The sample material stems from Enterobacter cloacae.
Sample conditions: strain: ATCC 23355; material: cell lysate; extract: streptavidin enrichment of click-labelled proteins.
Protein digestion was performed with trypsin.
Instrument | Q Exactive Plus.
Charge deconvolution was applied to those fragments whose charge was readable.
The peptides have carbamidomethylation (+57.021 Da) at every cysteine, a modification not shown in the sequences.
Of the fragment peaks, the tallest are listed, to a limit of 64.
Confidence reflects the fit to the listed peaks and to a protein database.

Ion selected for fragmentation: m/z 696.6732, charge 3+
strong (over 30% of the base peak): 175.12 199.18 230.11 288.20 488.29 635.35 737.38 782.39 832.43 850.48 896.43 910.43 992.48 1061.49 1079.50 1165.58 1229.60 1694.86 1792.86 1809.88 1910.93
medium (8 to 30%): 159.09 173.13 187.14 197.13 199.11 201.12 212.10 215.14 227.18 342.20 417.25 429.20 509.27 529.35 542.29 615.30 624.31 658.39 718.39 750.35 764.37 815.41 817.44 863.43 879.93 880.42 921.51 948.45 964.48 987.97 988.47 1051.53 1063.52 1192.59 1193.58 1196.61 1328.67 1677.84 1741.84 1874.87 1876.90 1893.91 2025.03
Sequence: ITDYRDVESLNM(ox)FAELR
How sure: 99%
PTMs: oxidation on M12
Chemical formula: C90H142N24O31S
Theoretical neutral mass: 2086.9994 Da
Mass error: -0.8 ppm
Share of listed intensity explained: 49%
Bonds covered: 13 of 16
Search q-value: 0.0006
Observed mass: 2086.998 Da
Fragment assignments:
- 175.12: y1
- 187.14: a2
- 197.13: b2-H2O
- 215.14: b2
- 288.20: y2
- 417.25: y3
- 488.29: y4
- 635.35: y5
- 718.39: y6-CH4SO
- 782.39: y6
- 832.43: y7-CH4SO
- 863.43: b7
- 879.93: y14^2
- 896.43: y7
- 948.45: b16-H2O^2
- 964.48: a8
- 987.97: y16^2
- 988.47: y16^2 iso1
- 992.48: b8
- 1061.49: b9-H2O
- 1079.50: b9
- 1192.59: b10
- 1694.86: y14-CH4SO
- 1741.84: y14-NH3
- 1809.88: y15-CH4SO
- 1910.93: y16-CH4SO